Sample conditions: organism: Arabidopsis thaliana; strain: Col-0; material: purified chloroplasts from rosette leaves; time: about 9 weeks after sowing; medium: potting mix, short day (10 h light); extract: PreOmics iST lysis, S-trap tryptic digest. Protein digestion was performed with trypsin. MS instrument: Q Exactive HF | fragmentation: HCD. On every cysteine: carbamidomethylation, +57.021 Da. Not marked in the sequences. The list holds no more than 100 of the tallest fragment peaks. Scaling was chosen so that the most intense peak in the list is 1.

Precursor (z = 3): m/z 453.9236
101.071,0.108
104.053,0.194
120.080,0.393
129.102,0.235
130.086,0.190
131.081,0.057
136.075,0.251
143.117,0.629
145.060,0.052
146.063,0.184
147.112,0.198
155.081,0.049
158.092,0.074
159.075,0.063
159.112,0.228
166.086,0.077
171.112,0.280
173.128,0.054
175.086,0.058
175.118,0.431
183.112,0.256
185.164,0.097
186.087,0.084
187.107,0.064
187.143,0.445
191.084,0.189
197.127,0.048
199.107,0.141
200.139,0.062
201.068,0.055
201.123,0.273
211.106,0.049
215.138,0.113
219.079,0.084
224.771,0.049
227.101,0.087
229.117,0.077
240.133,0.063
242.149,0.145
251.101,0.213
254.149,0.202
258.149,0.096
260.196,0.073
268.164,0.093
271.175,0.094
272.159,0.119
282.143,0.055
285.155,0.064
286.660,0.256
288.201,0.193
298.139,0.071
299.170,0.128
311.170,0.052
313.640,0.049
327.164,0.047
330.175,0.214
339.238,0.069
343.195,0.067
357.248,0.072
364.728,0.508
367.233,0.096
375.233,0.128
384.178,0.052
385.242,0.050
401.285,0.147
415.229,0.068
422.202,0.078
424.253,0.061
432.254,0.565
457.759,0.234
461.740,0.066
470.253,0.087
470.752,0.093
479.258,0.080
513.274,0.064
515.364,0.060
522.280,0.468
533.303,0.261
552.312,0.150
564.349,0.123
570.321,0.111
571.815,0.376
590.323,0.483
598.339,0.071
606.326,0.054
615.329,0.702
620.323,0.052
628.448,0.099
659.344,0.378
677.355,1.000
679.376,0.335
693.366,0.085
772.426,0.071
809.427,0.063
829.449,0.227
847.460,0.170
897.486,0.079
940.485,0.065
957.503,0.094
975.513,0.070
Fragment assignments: 175.12 y1, 288.20 y2, 375.23 y3, 432.25 y4, 533.30 y5, 590.32 y6, 677.36 y7, 847.46 y9, 975.51 y10, 171.11 b2, 272.16 b3, 385.24 b4, 570.32 b6, 158.09 y1-NH3, 271.18 y2-NH3, 415.23 y4-NH3, 258.15 y5-H2O 2+, 286.66 y6-H2O 2+, 659.34 y7-H2O, 330.18 y7-H2O 2+, 772.43 y8-H2O, 829.45 y9-H2O, 957.50 y10-H2O, 479.26 y10-H2O 2+, 254.15 b3-H2O, 367.23 b4-H2O, 552.31 b6-H2O, 143.12 a2, 357.25 a4, 131.08 int GT-CO, 145.06 int SG, 159.08 int GT, 173.13 int LS-CO, 183.11 int LS-H2O, 186.09 int QG, 187.14 int TI-CO, 197.13 int TI-H2O, 201.12 int LS, 215.14 int TI, 242.15 int IQ, 299.17 int IQG, 343.20 int TIQ, 101.07 Q immonium
Candidate peptides: {"VATIQGLSGTGSLR": 0.99}
Formula: C57H102N18O20
Matched intensity: 52%
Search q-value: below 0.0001
Observed mass: 1358.749 Da
Order taken from the database: V1-A2